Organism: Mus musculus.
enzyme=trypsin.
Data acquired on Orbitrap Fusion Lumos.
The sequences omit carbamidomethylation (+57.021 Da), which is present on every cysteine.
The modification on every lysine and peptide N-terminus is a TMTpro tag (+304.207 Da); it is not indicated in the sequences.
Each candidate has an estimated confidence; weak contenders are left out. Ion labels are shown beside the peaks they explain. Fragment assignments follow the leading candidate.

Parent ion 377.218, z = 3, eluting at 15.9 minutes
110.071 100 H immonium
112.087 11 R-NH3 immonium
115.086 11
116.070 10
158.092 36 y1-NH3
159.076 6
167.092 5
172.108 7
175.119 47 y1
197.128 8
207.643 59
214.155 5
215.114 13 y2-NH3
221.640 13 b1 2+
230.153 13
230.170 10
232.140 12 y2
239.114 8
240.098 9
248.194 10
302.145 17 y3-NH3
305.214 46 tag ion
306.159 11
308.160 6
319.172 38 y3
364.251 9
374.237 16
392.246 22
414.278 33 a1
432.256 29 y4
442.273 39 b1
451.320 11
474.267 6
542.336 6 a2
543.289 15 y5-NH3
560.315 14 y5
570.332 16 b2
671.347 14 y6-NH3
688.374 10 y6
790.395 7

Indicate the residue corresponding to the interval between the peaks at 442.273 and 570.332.
The interval measures 128.059 and matches glutamine (Q), residue mass 128.059.

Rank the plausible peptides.
HQQISGR
ID confidence: 99%

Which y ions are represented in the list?
y1, y2, y3, y4, y5 and y6.

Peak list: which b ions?
b1 and b2.

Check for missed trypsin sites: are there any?
There are none.

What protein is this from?
Intersectin-2 (Itsn2, Q9Z0R6), residues 503 to 509 (shared; other genes: 1).